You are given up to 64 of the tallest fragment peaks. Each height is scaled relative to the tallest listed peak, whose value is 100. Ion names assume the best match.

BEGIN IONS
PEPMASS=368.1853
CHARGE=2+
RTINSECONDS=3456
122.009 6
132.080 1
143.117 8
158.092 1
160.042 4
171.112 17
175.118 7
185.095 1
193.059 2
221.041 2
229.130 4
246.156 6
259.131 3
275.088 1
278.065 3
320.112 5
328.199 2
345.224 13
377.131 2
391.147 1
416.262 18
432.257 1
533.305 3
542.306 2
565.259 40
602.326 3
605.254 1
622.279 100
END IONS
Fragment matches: 175.118 = y1 +R, 246.156 = y2 +A, 345.224 = y3 +V, 416.262 = y4 +A, 565.259 = y5 +C[Methylthio], 622.279 = y6 +G, 171.112 = b2 +LG, 320.112 = b3 +C[Methylthio], 391.147 = b4 +A, 158.092 = y1-NH3, 229.130 = y2-NH3, 328.199 = y3-NH3, 605.254 = y6-NH3, 143.117 = a2, 221.041 = internal C[Methylthio]A, 278.065 = internal GC[Methylthio]A, 377.131 = internal GC[Methylthio]AV
Peptide: LGC[Methylthio]AVAR 99%
Molecular formula: C29H54N10O8S2
Theoretical neutral mass: 734.3568 Da
Error: -1.0 ppm
Matched intensity: 89%

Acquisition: Organism: Heligmosomoides polygyrus bakeri. enzyme=trypsin. MS instrument: LTQ Orbitrap Elite.